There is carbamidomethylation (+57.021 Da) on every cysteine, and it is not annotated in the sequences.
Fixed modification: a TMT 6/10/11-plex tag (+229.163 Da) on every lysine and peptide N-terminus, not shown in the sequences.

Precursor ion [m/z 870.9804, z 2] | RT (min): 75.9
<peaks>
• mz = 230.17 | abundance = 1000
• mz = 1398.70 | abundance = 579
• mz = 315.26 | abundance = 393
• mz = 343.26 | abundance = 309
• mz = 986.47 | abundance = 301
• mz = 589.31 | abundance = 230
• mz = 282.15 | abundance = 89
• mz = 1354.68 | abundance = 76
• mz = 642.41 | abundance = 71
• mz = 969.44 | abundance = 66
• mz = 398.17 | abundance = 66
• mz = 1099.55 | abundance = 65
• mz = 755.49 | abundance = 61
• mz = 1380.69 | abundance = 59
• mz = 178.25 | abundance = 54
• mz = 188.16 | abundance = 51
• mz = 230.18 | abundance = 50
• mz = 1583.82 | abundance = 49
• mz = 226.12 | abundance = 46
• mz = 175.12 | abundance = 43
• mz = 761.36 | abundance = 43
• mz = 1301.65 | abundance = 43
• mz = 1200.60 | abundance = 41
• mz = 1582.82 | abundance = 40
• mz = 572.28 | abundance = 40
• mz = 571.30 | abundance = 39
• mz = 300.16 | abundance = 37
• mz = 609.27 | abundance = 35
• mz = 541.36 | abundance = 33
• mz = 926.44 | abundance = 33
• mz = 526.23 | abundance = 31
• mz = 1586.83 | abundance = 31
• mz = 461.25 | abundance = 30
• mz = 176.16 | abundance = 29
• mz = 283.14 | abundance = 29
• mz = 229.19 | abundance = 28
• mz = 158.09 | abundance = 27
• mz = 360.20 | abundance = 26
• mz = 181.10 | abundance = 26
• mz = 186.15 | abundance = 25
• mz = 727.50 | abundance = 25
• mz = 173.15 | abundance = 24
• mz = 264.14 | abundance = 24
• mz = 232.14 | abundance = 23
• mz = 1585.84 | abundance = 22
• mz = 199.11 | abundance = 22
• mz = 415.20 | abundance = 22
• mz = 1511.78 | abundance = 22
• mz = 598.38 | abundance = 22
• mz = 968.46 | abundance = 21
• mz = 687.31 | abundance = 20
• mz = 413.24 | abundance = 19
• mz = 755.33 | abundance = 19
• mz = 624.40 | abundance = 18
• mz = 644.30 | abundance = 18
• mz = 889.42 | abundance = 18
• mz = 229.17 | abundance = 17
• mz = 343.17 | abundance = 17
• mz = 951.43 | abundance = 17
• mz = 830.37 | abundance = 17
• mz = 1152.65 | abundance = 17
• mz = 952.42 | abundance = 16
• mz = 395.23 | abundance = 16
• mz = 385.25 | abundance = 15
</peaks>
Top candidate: IPTTLPQGDQTQGR
Probability: 0.99
Formula: C71[13C]4H126N21[15N]O25
Calculated mass: 1739.9369 Da
Share of listed intensity explained: 84%
Protein: Phenylalanine--tRNA ligase beta subunit (pheT, B8G0L9)
Position in protein: 480-493
Protein's organism: Desulfitobacterium hafniense
Precursor neutral mass: 1739.946 Da
Peak assignments: whole tag (230.17), y13 (1398.70), a1 (315.26), b1 (343.26), y9 (986.47), y5 (589.31), int(PTT-H2O) (282.15), b4 (642.41), y9-NH3 (969.44), int(PQGD) (398.17), y10 (1099.55), b5 (755.49), y13-H2O (1380.69), int(PQ) (226.12), y1 (175.12), y7 (761.36), y12 (1301.65), y11 (1200.60), y5-NH3 (572.28), y5-H2O (571.30), int(PTT) (300.16), b3 (541.36), int(PQGDQ) (526.23), y4 (461.25), int(PQG) (283.14), y1-NH3 (158.09), y3 (360.20), int(PT-H2O) (181.10), a5 (727.50), y2 (232.14), int(PT) (199.11), int(QTQG) (415.20), y9-H2O (968.46), y6-NH3 (687.31), int(PTTL) (413.24), b4-H2O (624.40), y8 (889.42), y3-NH3 (343.17), b9 (1152.65)

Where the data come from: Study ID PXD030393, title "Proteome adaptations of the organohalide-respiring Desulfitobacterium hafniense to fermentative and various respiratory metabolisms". The sample derives from Desulfitobacterium hafniense DCB-2. Peptides were generated by digestion with trypsin. Recorded with HCD fragmentation (instrument: Orbitrap Fusion Lumos).